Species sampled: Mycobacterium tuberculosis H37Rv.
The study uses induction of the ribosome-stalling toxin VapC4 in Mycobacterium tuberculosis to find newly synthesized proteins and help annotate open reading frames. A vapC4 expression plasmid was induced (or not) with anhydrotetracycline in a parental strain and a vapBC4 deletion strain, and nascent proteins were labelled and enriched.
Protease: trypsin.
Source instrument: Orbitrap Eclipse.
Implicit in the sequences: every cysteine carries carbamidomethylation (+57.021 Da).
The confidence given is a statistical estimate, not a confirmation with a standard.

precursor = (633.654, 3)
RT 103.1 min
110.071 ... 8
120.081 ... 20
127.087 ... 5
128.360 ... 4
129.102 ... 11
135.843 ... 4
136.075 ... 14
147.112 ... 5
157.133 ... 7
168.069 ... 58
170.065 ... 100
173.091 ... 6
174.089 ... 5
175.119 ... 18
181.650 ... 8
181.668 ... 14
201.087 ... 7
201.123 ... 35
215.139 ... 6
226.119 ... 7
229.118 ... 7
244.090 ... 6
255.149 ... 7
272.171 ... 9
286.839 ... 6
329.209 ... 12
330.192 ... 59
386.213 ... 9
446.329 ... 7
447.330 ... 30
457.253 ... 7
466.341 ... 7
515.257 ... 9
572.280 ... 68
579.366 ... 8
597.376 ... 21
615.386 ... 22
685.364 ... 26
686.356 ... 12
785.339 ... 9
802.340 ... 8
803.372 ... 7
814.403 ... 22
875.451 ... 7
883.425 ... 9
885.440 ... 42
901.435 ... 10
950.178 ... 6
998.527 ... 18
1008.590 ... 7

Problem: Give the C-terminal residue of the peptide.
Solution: Arginine, symbol R.

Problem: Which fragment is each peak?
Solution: 175.119 y(1) | 272.171 y(2) | 386.213 y(3) | 515.257 y(4) | 572.280 y(5) | 685.364 y(6) | 814.403 y(7) | 885.440 y(8) | 998.527 y(9) | 229.118 b(2) | 901.435 b(9) | 255.149 y(2)-NH3 | 785.339 b(8)-NH3 | 883.425 b(9)-H2O | 201.123 a(2)

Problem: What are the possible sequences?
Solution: DLSNEATAVIAEIGENPR
ID confidence: 99%

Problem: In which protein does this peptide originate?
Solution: Putative glutamate--cysteine ligase 2 (Rv0433, P9WPK9), residues 35 to 52.

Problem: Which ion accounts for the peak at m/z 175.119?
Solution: It is y(1) at m/z 175.119: the last residue (R), charge 1+.